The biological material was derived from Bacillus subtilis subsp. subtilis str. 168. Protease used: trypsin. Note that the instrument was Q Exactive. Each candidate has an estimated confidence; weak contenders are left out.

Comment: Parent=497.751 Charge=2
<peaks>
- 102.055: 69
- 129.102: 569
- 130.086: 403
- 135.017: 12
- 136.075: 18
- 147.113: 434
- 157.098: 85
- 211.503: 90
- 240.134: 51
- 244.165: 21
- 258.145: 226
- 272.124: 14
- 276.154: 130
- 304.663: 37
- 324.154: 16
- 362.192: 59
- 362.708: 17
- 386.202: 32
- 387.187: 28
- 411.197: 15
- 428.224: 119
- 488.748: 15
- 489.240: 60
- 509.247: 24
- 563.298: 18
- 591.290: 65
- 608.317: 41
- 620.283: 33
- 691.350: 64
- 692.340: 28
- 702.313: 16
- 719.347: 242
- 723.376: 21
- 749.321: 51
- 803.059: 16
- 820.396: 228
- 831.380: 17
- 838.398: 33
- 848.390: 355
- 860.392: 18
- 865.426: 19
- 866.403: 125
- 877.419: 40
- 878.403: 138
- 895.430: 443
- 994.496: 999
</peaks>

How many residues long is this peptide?
Residues: 8.

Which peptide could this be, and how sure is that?
VGDRYQEK, probability 99%

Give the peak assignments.
immonium E (102.055), a2 (129.102), y1-NH3 (130.086), immonium Y (136.075), y1 (147.113), b2 (157.098), y2-H2O (258.145), b3 (272.124), y2 (276.154), y5^2+ (362.192), y3-H2O (386.202), y3-NH3 (387.187), b4-NH3 (411.197), b4 (428.224), parent-H2O^2+ (488.748), parent-NH3^2+ (489.240), b5 (591.290), a6 (691.350), b6-NH3 (702.313), b6 (719.347), y5 (723.376), y6-H2O (820.396), y6 (838.398), b7 (848.390), y7-H2O (877.419), y7-NH3 (878.403), y7 (895.430), parent (994.496)

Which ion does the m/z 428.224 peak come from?
The peak at m/z 428.224 comes from b4, that is, the first 4 residues (VGDR), charge 1+.